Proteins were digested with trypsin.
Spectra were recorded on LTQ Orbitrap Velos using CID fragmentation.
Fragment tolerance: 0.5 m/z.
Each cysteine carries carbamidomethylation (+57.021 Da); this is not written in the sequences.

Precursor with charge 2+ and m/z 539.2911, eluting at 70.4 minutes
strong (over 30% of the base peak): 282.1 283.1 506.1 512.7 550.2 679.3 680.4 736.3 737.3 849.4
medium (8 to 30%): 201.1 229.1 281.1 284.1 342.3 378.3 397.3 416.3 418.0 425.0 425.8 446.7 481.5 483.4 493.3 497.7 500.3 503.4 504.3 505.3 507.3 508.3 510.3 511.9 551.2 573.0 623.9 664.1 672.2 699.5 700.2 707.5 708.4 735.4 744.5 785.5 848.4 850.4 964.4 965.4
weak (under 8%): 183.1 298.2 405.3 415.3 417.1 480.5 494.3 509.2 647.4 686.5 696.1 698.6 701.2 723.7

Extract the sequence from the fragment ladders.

The neutral mass is 1076.568 Da for the 2+ precursor at m/z 539.2911.

y ladder (C-terminus first), start = water + proton (19.018):
y ion 378.3: +359.3 = residues not identified by this step
y ion 493.3: +115.0 = D
y ion 550.2: +56.9 = G
y ion 679.3: +129.1 = E
y ion 736.3: +57.0 = G
y ion 849.4: +113.1 = L/I
y ion 964.4: +115.0 = D
Taking the last y ion from MH+ leaves 113.2 = L/I

In the b series, reading runs from the N-terminus and begins at a proton (1.007):
b2 229.1: +228.1 = a gap consistent with D + L/I, or E + V, or M + P, or N + N
b3 342.3: +113.2 = L/I
b ion 700.2: +357.9 = residues not identified by this step
MH+ - H2O - last b ion: 359.4 = residues not identified by this step

Partial sequence: LDLGEGD<gap 359.3>. L is written for L/I.

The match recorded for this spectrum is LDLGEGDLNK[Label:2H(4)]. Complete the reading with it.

LNK[Label:2H(4)] accounts for the 359.3 gap (calc. 359.247).
Whole peptide: calculated 1076.565 Da, measured 1076.568.

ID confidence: 99%
Peaks accounted for: 378.3 -> y(3) +LNK[Label:2H(4)] | 493.3 -> y(4) +D | 550.2 -> y(5) +G | 679.3 -> y(6) +E | 736.3 -> y(7) +G | 849.4 -> y(8) +L | 964.4 -> y(9) +D | 229.1 -> b(2) +LD | 342.3 -> b(3) +L | 700.2 -> b(7) | 510.3 -> b(5)-H2O | 201.1 -> a(2) | 551.2 -> y(5) 13C | 701.2 -> b(7) 13C | 737.3 -> y(7) 13C | 850.4 -> y(8) 13C | 965.4 -> y(9) 13C